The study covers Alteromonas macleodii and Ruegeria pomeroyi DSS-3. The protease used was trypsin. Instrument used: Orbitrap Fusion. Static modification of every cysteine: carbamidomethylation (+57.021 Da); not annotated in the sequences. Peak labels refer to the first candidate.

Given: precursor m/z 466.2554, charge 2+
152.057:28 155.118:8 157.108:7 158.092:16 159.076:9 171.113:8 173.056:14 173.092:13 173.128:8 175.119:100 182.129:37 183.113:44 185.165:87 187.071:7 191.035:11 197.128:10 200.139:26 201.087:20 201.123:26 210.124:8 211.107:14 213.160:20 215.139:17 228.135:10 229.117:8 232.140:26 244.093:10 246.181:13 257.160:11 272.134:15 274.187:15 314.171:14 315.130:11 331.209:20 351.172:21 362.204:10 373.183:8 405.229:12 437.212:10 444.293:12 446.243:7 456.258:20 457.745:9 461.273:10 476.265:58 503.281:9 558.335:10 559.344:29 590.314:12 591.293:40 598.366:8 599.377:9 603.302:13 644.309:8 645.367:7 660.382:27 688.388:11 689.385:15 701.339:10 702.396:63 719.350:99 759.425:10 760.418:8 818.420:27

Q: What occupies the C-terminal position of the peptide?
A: Arginine (R)

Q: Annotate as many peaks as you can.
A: 175.119: y1 +R; 274.187: y2 +V; 405.229: y3 +M; 476.265: y4 +A; 591.293: y5 +D; 719.350: y6 +Q; 818.420: y7 +V; 213.160: b2 +IV; 157.108: y1-H2O; 158.092: y1-NH3; 257.160: y2-NH3; 701.339: y6-H2O; 351.172: y6-H2O 2+; 185.165: a2; 457.745: precursor-NH3 2+; 159.076: int DA-CO; 187.071: int DA; 200.139: int VQ-CO; 228.135: int VQ; 315.130: int QDA

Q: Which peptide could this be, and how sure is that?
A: IVQDAMVR (secure, 99%)
Further peaks fit a co-eluting peptide: GDAEAELVK (2+), giving 173.056: b2; 244.093: b3; 246.181: y2; 559.344: y5; 688.388: y6; 759.425: y7